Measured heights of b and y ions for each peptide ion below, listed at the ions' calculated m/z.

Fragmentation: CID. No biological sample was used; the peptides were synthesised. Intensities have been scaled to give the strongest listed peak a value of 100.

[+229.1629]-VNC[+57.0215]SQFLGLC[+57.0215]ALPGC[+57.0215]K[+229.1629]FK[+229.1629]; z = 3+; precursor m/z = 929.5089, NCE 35
329.24,4 = b1|376.28,14 = y1
440.80,2 = y3^2|443.28,3 = b2
520.82,2 = y4^2|523.34,5 = y2
549.33,3 = y5^2|597.86,67 = y6^2
603.31,8 = b3|654.40,9 = y7^2
689.92,5 = y8^2|690.34,8 = b4
769.93,8 = y9^2|818.40,20 = b5
826.48,8 = y10^2|854.99,19 = y11^2
880.60,9 = y3|911.53,23 = y12^2
965.47,23 = b6|985.06,4 = y13^2
1040.63,10 = y4|1049.09,3 = y14^2
1078.56,19 = b7|1092.61,4 = y15^2
1097.65,11 = y5|1132.59,6 = b16^2
1135.58,16 = b8|1172.62,2 = y16^2
1194.71,100 = y6|1206.13,3 = b17^2
1229.64,10 = y17^2|1248.66,11 = b9
1307.79,10 = y7|1378.83,4 = y8
1408.69,2 = b10|1479.73,7 = b11
1538.86,3 = y9|1592.81,10 = b12
1708.96,1 = y11

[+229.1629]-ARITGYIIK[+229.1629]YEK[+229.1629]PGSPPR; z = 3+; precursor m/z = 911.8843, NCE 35
272.17,5 = y2|301.21,5 = b1
364.73,1 = b5^2|369.22,19 = y3
446.27,1 = b6^2|456.26,4 = y4
457.31,14 = b2|484.30,33 = y7^2
502.81,11 = b7^2|513.28,10 = y5
548.82,4 = y8^2|559.35,6 = b8^2
570.39,8 = b3|610.33,67 = y6
630.35,3 = y9^2|671.44,4 = b4
728.46,12 = b5|737.98,73 = b9^2
808.98,35 = y10^2|819.51,39 = b10^2
865.52,24 = y11^2|884.03,80 = b11^2
891.52,100 = b6|922.06,9 = y12^2
967.59,68 = y7|1003.60,12 = y13^2
1004.61,22 = b7|1032.11,13 = y14^2
1062.66,33 = b12^2|1082.63,19 = y15^2
1096.63,25 = y8|1111.19,1 = b13^2
1117.69,15 = b8|1139.17,26 = y16^2
1139.70,38 = b14^2|1183.21,55 = b15^2
1217.22,5 = y17^2|1231.74,12 = b16^2
1259.69,52 = y9|1280.27,77 = b17^2
1474.95,1 = b9|1616.95,3 = y10
1638.01,3 = b10|1730.04,2 = y11
1767.06,17 = b11

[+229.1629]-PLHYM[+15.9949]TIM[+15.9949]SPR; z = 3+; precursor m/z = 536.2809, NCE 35
289.19,6 = b3^2|359.20,2 = y3
370.72,5 = b4^2|440.31,6 = b2
444.24,4 = b5^2|494.76,2 = b6^2
506.24,5 = y4|515.74,100 = y8^2
551.30,1 = b7^2|577.37,14 = b3
619.32,3 = y5|720.37,8 = y6
740.43,2 = b4|867.41,2 = y7

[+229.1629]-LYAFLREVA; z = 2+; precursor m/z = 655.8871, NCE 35
343.25,29 = b1|474.27,6 = y4
497.31,59 = b6^2|506.32,30 = b2
561.83,94 = b7^2|577.35,31 = b3
587.35,8 = y5|611.36,68 = b8^2
724.42,62 = b4|734.42,21 = y6
805.46,37 = y7|837.51,38 = b5
968.52,100 = y8|1122.65,2 = b7

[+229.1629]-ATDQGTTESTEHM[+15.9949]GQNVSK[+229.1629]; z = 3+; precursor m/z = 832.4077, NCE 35
376.28,12 = y1|463.31,62 = y2
517.28,75 = b3|562.38,25 = y3
573.30,50 = y8^2|637.82,50 = y9^2
676.42,50 = y4|731.86,38 = y11^2
744.34,62 = b12^2|796.38,38 = y12^2
803.41,12 = b6|817.86,50 = b13^2
846.37,12 = b14^2|861.50,100 = y6
910.40,38 = b15^2|967.42,25 = b16^2
989.97,38 = y16^2|1008.53,50 = y7
1016.96,25 = b17^2|1033.50,25 = b8
1120.53,12 = b9|1145.59,38 = y8
1350.62,50 = b11

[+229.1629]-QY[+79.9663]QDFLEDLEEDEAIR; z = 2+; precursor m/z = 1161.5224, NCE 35
358.23,8 = b1|359.24,9 = y3
487.74,3 = y8^2|488.28,39 = y4
545.26,3 = y9^2|601.26,8 = b2
603.31,15 = y5|609.78,1 = y10^2
666.32,3 = y11^2|729.32,9 = b3
732.35,22 = y6|739.85,3 = y12^2
844.34,100 = b4|861.39,12 = y7
974.48,93 = y8|982.91,3 = y15^2
991.41,21 = b5|1089.51,35 = y9
1104.50,50 = b6|1218.55,20 = y10
1233.54,27 = b7|1331.63,19 = y11
1348.57,58 = b8|1461.65,18 = b9
1478.70,58 = y12|1590.69,14 = b10
1593.73,6 = y13|1719.74,6 = b11
1721.79,4 = y14|1834.76,21 = b12
1963.80,6 = b13|1964.82,10 = y15

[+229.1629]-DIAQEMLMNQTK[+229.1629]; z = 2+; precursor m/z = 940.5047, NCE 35
345.20,58 = b1|376.28,45 = y1
458.28,45 = b2|477.32,37 = y2
529.32,42 = b3|605.38,32 = y3
657.38,50 = b4|711.87,3 = y10^2
719.42,74 = y4|768.41,5 = y11^2
786.42,97 = b5|850.47,92 = y5
917.46,100 = b6|963.55,66 = y6
1030.54,84 = b7|1094.59,74 = y7
1161.58,55 = b8|1223.63,55 = y8
1275.63,32 = b9|1351.69,42 = y9
1403.69,29 = b10|1422.73,71 = y10
1504.73,29 = b11|1535.81,32 = y11

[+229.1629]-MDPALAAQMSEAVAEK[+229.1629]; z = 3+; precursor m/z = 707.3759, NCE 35
376.28,66 = y1|476.24,2 = b2
505.32,100 = y2|547.29,5 = y8^2
576.36,93 = y3|644.33,7 = b4
646.84,2 = y10^2|675.42,39 = y4
682.36,10 = y11^2|746.46,22 = y5
757.41,15 = b5|774.42,12 = y13^2
828.45,22 = b6|875.50,5 = y6
899.49,15 = b7|962.54,5 = y7
1027.54,10 = b8|1158.58,10 = b9

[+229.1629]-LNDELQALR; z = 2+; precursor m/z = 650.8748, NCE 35
288.20,3 = y2|343.25,20 = b1
359.24,5 = y3|457.30,7 = b2
487.30,5 = y4|572.32,100 = b3
600.38,31 = y5|701.37,41 = b4
729.43,95 = y6|814.45,15 = b5
844.45,12 = y7|942.51,15 = b6
958.50,29 = y8|1013.55,24 = b7
1126.63,39 = b8

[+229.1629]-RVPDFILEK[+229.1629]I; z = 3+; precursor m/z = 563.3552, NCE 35
193.64,2 = b1^2|243.17,2 = b2^2
291.70,2 = b3^2|349.21,100 = b4^2
386.27,2 = b1|422.75,18 = b5^2
479.29,27 = b6^2|485.34,4 = b2
489.36,23 = y2|535.83,29 = b7^2
582.39,1 = b3|600.35,27 = b8^2
602.36,1 = y8^2|618.40,22 = y3
697.42,3 = b4|731.49,23 = y4
778.98,1 = b9^2|844.57,7 = y5
957.57,5 = b6|991.64,34 = y6